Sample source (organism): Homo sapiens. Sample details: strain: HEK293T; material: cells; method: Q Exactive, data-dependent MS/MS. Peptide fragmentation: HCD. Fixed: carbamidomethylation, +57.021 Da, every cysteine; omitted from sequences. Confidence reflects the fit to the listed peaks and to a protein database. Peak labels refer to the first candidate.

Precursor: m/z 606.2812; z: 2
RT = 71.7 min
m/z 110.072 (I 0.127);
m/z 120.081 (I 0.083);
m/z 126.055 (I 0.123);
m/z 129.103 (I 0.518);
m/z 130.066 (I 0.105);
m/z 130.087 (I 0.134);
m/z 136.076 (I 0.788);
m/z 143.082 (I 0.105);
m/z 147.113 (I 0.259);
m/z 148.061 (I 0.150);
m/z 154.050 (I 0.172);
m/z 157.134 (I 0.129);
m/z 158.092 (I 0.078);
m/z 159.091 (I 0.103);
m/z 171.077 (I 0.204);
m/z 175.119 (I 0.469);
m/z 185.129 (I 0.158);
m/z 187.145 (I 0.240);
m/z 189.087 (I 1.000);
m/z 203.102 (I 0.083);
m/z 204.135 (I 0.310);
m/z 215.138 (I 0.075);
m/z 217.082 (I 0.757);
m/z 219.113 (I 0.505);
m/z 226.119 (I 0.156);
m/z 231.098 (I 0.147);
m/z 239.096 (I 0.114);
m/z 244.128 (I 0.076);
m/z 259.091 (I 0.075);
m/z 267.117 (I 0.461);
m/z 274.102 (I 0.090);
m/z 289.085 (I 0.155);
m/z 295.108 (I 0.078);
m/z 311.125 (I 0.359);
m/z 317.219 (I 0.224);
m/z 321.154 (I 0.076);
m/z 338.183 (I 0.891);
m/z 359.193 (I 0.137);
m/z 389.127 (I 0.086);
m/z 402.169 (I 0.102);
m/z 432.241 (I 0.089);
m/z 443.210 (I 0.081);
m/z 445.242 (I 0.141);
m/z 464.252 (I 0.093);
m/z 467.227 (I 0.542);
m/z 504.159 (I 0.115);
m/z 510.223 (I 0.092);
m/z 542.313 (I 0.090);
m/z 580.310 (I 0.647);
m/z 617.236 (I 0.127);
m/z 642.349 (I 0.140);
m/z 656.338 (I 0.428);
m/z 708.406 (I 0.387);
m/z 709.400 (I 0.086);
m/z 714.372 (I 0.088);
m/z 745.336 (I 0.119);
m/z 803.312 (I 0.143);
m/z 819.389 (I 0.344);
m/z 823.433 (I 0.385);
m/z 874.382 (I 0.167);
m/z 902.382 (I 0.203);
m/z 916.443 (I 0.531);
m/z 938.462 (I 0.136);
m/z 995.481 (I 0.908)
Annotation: 189.087 [a2], 995.481 [y8], 338.183 [y2], 136.076 [Imm-Y], 217.082 [b2], 580.310 [y4], 467.227 [y3], 175.119 [y1], 708.406 [y5], 823.433 [y6], 874.382 [b8], 938.462 [y7], 745.336 [b7], 504.159 [b5], 510.223 [b9-H2O++], 274.102 [b3], 389.127 [b4], 158.092 [y1-NH3], 244.128 [internal-DK], 321.154 [y2-NH3]
Candidate sequences: {"SEGDDKIEYR": "99%"}
Modifications: none; Chemical formula: C50H78N14O21; Calculated monoisotopic mass: 1210.5466 Da; Matched intensity: 49%; Backbone bonds with an ion: 8 of 9; Protein match: rRNA 2'-O-methyltransferase fibrillarin (FBL, P22087); Protein positions: 126-135